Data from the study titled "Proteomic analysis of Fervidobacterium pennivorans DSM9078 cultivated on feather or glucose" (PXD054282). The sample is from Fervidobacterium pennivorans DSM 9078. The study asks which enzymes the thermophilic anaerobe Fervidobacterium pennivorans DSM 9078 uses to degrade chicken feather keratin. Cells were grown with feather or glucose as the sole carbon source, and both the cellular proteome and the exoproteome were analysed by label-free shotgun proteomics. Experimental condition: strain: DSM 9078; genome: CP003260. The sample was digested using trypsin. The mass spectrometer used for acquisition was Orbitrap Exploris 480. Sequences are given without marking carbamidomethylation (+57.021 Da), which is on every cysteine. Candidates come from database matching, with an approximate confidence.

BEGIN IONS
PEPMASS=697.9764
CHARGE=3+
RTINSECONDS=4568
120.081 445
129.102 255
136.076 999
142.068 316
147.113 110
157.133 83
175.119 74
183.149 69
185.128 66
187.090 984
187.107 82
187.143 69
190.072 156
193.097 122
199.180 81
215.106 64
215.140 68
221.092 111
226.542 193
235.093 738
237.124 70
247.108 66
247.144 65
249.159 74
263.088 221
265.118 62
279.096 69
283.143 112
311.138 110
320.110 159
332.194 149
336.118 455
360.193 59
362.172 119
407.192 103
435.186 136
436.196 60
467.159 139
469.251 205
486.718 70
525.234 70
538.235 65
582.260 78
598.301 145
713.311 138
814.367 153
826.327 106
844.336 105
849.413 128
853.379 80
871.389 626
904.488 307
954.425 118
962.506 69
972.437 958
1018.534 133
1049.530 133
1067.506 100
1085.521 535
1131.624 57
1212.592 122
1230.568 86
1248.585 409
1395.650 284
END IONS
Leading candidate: MMGYDVFYLTGTDEHGQK, 99%
Chemical formula: C92H134N22O30S2
Error: -0.2 ppm
Cleavages seen: 11 of 17
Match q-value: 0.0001
From protein: Methionine--tRNA ligase (metG, H9UC66)
Residues: 37-54
Taxon: Fervidobacterium pennivorans
Measured neutral mass: 2090.907 Da
Stretches of unproven order: Y4-V6, T12-E14, G16-Q17
Fragment assignments:
m/z 136.076: immonium Y
m/z 972.437: y9
m/z 235.093: a2
m/z 871.389: y8
m/z 1085.521: y10
m/z 336.118: internal GYD
m/z 120.081: immonium F
m/z 1248.585: y11
m/z 1395.650: y12
m/z 129.102: y1-H2O
m/z 263.088: b2
m/z 469.251: y4
m/z 320.110: b3
m/z 814.367: y7
m/z 332.194: y3
m/z 467.159: internal MGYD
m/z 435.186: internal GYDV
m/z 193.097: internal GY-CO
m/z 362.172: internal DVF
m/z 954.425: y9-H2O
m/z 283.143: internal FY-CO
m/z 221.092: internal GY
m/z 147.113: y1
m/z 311.138: internal FY
m/z 826.327: b7-H2O
m/z 844.336: b7
m/z 1067.506: y10-H2O
m/z 1230.568: y11-H2O
m/z 853.379: y8-H2O
m/z 486.718: y9^2
m/z 525.234: internal YDVF
m/z 187.143: internal LT-CO
m/z 279.096: internal YD
m/z 215.140: internal LT
m/z 247.144: internal VF
m/z 436.196: y8^2